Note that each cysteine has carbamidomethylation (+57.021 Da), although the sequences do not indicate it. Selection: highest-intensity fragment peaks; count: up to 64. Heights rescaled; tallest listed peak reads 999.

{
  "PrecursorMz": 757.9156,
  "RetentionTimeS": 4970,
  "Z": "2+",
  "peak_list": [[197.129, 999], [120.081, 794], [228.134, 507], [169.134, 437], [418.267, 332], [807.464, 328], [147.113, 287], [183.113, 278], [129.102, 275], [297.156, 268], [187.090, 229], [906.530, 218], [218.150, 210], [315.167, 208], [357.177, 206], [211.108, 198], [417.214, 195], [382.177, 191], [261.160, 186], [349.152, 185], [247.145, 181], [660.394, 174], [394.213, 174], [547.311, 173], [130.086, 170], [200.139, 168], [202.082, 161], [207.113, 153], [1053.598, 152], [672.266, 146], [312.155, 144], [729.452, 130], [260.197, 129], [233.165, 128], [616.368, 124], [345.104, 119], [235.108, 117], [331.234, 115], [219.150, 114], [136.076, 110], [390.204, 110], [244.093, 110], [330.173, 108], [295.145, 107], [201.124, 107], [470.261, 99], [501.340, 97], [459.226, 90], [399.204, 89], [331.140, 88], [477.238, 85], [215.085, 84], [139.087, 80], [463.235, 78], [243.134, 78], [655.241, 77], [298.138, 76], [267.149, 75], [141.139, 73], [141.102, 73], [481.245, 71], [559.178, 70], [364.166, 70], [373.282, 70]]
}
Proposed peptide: INSFFVFLESLAK [near certain]
Monoisotopic mass: 1513.8181 Da
Cleavages seen: 11 of 12
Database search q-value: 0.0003
Matched peaks: y1 (147.113), y2 (218.150), y3 (331.234), y4 (418.267), y5 (547.311), y6 (660.394), y7 (807.464), y8 (906.530), y9 (1053.598), b2 (228.134), b3 (315.167), y1-H2O (129.102), y1-NH3 (130.086), y2-NH3 (201.124), b2-NH3 (211.108), b3-H2O (297.156), b3-NH3 (298.138), a2 (200.139), internal NSF-H2O (331.140), internal NSF (349.152), internal SFF-H2O (364.166), internal SFF (382.177), internal FLE (390.204), internal FFV (394.213), internal FLES (477.238), internal SFFV (481.245), imm. F (120.081)

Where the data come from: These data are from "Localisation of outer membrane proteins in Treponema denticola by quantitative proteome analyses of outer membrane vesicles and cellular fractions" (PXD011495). This sample is of Treponema denticola ATCC 35405 origin. The sample: strain: ATCC 35405. The enzyme used for digestion was trypsin. Fragmentation was carried out by HCD, with Q Exactive as the instrument.